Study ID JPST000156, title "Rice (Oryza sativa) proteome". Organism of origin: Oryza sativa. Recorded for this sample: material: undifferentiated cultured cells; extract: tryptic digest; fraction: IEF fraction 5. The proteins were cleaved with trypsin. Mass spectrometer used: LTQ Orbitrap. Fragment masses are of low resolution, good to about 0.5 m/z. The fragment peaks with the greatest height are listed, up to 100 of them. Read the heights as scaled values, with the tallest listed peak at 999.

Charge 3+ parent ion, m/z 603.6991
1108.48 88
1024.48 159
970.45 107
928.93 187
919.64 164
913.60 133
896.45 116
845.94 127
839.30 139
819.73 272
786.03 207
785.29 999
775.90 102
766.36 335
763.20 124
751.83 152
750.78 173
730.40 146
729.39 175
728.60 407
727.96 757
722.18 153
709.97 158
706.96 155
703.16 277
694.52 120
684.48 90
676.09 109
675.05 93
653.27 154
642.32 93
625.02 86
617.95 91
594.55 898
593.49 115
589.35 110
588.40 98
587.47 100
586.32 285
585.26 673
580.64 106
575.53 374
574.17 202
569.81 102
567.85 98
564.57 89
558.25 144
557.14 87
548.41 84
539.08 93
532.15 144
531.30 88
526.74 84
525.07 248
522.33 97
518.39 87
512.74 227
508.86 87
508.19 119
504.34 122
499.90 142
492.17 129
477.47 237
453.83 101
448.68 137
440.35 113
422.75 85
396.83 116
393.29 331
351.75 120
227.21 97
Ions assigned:
y4 504.34
y5 575.53
y7 785.29
y7^2+ 393.29
y8 913.60
y9 970.45
y15^2+ 706.96
b6 525.07
b10 839.30
b11^2+ 448.68
b12 1024.48
b12^2+ 512.74
b14^2+ 617.95
b15^2+ 653.27
b16^2+ 709.97
b17^2+ 766.36
y5-17 558.25
b11 or y8-17 896.45
Proposed peptide: VAILGASGGIGQPLALLMK
Assignment confidence: very strong
Could also be: nothing close
PTMs: none
Calculated monoisotopic mass: 1808.0594 Da
Mass error: +8.9 ppm
Explained intensity: 31%